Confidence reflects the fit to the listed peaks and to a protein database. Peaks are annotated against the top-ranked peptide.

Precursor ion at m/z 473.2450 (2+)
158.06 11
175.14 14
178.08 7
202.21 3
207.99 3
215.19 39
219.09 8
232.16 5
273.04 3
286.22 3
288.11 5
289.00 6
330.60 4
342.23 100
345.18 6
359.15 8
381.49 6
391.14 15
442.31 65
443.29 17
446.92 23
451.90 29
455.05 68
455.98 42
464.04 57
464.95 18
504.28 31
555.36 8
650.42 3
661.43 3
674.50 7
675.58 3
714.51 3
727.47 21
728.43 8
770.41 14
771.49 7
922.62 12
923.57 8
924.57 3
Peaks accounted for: {"y1-NH3": 158.06, "y1": 175.14, "y2-NH3": 215.19, "b2": 219.09, "y2": 232.16, "y3": 345.18, "b3": 391.14, "y4": 442.31, "y4 13C": 443.29, "prec-H2O^2+": 464.04, "b4": 504.28, "y5": 555.36, "b6": 714.51, "y6": 727.47, "y6 13C": 728.43}
Sequence: AM[+15.9949]D[+57.0215]IPIGR
Assignment confidence: 0.90
Modifications: oxidation on M2 and carbamidomethylation on D3
Chemical formula: C39H68N12O13S
Calculated monoisotopic mass: 944.4750 Da
Error: +0.5 ppm
Backbone bonds with an ion: 6 of 7
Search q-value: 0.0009
From protein: SWI/SNF global transcription activator complex subunit SWP82 (SWP82, P43554)
Protein's organism: Saccharomyces cerevisiae
Neutral mass: 944.475 Da

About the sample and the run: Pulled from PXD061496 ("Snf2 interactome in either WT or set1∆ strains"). The biological material was derived from Saccharomyces cerevisiae. Conditions of this sample: material: Snf2-GFP affinity purification; extract: GFP nanobody pull-down, in-gel trypsin digest. Protein digestion was performed with trypsin. Data acquired on Orbitrap Fusion. Fragment tolerance: 0.5 m/z.